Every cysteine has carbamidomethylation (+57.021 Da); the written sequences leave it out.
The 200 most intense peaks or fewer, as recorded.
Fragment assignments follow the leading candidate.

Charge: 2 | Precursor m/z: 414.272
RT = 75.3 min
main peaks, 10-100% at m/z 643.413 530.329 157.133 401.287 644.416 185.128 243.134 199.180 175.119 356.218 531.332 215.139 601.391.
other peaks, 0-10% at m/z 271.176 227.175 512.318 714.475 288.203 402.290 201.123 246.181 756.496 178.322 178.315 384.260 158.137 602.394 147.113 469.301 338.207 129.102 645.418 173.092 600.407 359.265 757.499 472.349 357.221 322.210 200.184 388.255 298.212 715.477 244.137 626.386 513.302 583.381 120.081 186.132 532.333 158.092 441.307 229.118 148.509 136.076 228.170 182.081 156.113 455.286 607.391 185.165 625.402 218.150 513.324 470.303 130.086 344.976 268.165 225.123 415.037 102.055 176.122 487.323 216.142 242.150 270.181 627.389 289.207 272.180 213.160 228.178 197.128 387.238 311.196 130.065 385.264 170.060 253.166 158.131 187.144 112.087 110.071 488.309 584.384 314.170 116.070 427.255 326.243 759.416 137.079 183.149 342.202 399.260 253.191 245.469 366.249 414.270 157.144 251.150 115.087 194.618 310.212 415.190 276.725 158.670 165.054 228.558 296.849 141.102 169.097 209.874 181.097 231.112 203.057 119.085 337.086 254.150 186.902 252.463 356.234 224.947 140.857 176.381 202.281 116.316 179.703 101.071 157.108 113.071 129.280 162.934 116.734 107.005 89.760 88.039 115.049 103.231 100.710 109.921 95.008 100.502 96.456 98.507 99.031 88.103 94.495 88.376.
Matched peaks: 175.12 -> y(1)+, 288.20 -> y(2)+, 401.29 -> y(3)+, 530.33 -> y(4)+, 643.41 -> y(5)+, 322.21 -> y(5)++, 756.50 -> y(6)+, 185.13 -> b(2)+, 298.21 -> b(3)+, 427.26 -> b(4)+, 157.11 -> y(1)-H2O+, 158.09 -> y(1)-NH3+, 271.18 -> y(2)-NH3+, 384.26 -> y(3)-NH3+, 512.32 -> y(4)-H2O+, 513.30 -> y(4)-NH3+, 625.40 -> y(5)-H2O+, 626.39 -> y(5)-NH3+, 157.13 -> a(2)+, 399.26 -> a(4)+, 414.27 -> p++, 199.18 -> int LI-CO, 215.14 -> int IE-CO, 225.12 -> int IE-H2O, 227.18 -> int LI, 243.13 -> int IE, 338.21 -> int LIE-H2O, 356.22 -> int LIE, 469.30 -> int LIEL, 102.06 -> immonium E, 112.09 -> immonium R-NH3, 176.12 -> y(1)+ isotope, 186.13 -> b(2)+ isotope, 200.18 -> int LI-CO isotope, 216.14 -> int IE-CO isotope, 228.18 -> int LI isotope, 244.14 -> int IE isotope, 272.18 -> y(2)-NH3+ isotope, 289.21 -> y(2)+ isotope, 357.22 -> int LIE isotope, 385.26 -> y(3)-NH3+ isotope, 402.29 -> y(3)+ isotope, 470.30 -> int LIEL isotope, 513.32 -> y(4)-H2O+ isotope, 531.33 -> y(4)+ isotope, 532.33 -> y(4)+ 2nd isotope, 627.39 -> y(5)-NH3+ isotope, 644.42 -> y(5)+ isotope, 645.42 -> y(5)+ 2nd isotope, 757.50 -> y(6)+ isotope
Best candidate: ALIELIR
Conf.: 0.65
Not ruled out: none

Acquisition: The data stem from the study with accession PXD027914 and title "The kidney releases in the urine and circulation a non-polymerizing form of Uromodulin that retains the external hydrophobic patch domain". Sample conditions: organism: Homo sapiens; method: Orbitrap Fusion Lumos, trypsin digest, EThcD. Protease for the digest: trypsin. The experiment used HCD for fragmentation.